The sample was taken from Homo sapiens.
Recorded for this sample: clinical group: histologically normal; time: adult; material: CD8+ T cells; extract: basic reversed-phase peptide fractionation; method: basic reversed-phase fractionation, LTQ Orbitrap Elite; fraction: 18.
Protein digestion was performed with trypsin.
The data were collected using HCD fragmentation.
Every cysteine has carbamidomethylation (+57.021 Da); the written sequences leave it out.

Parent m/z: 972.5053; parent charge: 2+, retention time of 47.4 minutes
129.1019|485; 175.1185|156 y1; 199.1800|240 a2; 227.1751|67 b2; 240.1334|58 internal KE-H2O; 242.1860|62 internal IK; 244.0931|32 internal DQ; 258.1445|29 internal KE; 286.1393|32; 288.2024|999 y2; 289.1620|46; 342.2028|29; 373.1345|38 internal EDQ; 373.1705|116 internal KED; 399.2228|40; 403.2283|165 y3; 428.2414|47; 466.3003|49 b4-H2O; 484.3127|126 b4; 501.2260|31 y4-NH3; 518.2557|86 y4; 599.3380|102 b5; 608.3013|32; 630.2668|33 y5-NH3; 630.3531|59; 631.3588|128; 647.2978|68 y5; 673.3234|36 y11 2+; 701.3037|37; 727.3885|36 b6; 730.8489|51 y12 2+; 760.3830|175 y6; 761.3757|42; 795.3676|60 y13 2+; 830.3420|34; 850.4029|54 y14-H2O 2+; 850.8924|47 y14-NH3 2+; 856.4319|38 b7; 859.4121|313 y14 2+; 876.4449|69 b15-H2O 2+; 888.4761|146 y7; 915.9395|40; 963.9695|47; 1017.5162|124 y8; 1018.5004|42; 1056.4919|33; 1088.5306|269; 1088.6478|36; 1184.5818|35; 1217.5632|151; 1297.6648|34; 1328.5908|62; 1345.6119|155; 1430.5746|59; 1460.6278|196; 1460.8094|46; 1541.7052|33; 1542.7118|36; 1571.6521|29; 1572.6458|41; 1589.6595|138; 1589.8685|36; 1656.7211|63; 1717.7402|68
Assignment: LIKEDQEAEKLEDDIR
Reliability: 0.99
Theoretical neutral mass: 1942.9848 Da
Precursor mass error: +5.8 ppm
Explained intensity: 58%
Bonds covered: 14 of 15
Protein: E3 ubiquitin-protein ligase TRIM22 (TRIM22, Q8IYM9)
Species: Homo sapiens
Order taken from the database: none